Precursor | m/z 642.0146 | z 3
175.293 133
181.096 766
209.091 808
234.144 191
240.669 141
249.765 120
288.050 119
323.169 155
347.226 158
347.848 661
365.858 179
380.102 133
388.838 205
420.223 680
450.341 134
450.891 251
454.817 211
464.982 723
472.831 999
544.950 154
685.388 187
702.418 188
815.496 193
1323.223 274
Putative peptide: [Gln->pyro-Glu]-QPPPPQPQQQIQNILSK
P(correct): 90%
Mods: cyclisation to pyroglutamate on the N-terminus | Monoisotopic mass: 1923.0214 Da | Precursor error: +0.3 ppm | Matched intensity: 43% | Bonds covered: 5 of 16 | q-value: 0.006 | Source protein: PiggyBac transposable element-derived protein domain-containing protein (GSPATT00012475001, A0D1N4) | Residues: 244-260 | Measured neutral mass: 1923.022 Da | Order not shown by the fragments: Q1-P2, P3-Q10, Q12-I14, S16-K17
Assigned peaks:
* 181.096 = a2+
* 209.091 = b2+
* 234.144 = y2+
* 323.169 = PPQ internal
* 347.226 = y3+
* 420.223 = PPPQ internal
* 685.388 = y6-NH3+
* 702.418 = y6+
* 815.496 = y7+

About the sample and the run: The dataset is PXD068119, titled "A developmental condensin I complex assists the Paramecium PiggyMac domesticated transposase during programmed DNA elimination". The sample material stems from Paramecium tetraurelia. The proteins were cleaved with trypsin. Instrument: timsTOF Pro 2.